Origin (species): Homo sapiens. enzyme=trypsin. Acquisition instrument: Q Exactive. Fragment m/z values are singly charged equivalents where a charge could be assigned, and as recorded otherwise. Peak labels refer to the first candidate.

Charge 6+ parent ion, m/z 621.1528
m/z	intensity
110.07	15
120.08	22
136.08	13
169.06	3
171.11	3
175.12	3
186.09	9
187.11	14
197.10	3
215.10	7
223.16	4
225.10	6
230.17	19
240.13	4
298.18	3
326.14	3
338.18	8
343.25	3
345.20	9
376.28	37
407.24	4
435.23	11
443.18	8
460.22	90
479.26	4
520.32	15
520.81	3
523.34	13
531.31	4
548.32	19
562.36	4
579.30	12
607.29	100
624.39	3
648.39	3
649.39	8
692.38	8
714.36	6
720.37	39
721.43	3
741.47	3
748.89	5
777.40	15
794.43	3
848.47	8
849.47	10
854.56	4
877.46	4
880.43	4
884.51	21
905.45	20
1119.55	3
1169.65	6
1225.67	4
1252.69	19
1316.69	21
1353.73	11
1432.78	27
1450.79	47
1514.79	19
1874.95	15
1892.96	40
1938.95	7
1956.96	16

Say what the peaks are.
110.07: imm. H, 120.08: imm. F, 136.08: imm. Y, 171.11: internal-LG, 186.09: internal-GQ, 187.11: internal-VD-CO, 197.10: internal-SH-CO, 215.10: internal-VD, 225.10: internal-SH, 230.17: intact tag, 298.18: internal-PLS, 338.18: internal-LSH, 345.20: b1, 376.28: y1, 435.23: internal-PLSH, 443.18: internal-PTED, 460.22: b2, 520.81: y6++, 523.34: y2, 548.32: internal-PLSHL, 579.30: a3, 607.29: b3, 624.39: y3, 692.38: a4, 720.37: b4, 748.89: y10-H2O++, 777.40: b5, 877.46: a6, 884.51: y5, 905.45: b6, 1119.55: b8, 1169.65: y7, 1252.69: y8-CH4SO, 1316.69: y8, 1353.73: y9-CH4SO, 1450.79: y10-CH4SO, 1514.79: y10, 1892.96: y14-CH4SO, 1938.95: y14-H2O, 1956.96: y14

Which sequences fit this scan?
[TMT6plex]-DDFLGQVDVPLSHLPTEDPTM[Oxidation]ERPYTFK[TMT6plex]
Conf.: 0.99

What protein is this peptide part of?
E3 ubiquitin-protein ligase NEDD4-like (NEDD4L, Q96PU5), residues 102 to 129.